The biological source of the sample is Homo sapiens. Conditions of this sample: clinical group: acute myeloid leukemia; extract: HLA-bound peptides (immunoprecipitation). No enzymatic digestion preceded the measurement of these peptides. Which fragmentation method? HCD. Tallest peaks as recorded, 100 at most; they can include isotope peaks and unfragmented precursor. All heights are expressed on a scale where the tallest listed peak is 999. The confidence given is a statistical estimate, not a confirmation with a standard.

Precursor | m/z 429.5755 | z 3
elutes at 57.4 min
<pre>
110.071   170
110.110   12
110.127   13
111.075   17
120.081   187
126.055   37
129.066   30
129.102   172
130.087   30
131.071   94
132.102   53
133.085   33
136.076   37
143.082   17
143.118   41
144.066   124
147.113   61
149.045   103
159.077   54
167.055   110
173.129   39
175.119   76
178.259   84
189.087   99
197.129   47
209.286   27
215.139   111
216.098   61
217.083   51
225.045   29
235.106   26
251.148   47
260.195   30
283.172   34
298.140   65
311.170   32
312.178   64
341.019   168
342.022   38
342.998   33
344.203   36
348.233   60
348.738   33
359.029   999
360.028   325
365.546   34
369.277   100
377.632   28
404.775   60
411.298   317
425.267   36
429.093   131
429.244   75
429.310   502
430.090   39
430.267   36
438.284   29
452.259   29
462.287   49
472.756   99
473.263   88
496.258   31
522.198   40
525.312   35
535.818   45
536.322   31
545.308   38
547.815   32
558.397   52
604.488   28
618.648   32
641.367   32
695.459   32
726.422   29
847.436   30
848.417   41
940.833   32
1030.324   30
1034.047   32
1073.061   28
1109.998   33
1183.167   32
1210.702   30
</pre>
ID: DTFDLHGKILK
Reliability: 0.99
Elemental formula: C59H95N15O17 | Theoretical neutral mass: 1285.7030 Da | Matched intensity: 18% | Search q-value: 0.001 | Protein match: Zinc finger protein 613 (ZNF613, Q6PF04) | Residues: 127-137 | Measured neutral mass: 1285.705 Da | Order taken from the database: D1-T2, G7-I9
Annotation: 110.071 imm. H; 111.075 imm. H M+1; 120.081 imm. F; 129.102 y1-H2O; 130.087 y1-NH3; 147.113 y1; 189.087 a2; 217.083 b2; 260.195 y2; 348.233 y6++; 348.738 y6++ M+1; 404.775 y7++; 462.287 y8++; 535.818 y9++; 536.322 y9++ M+1; 558.397 y5; 695.459 y6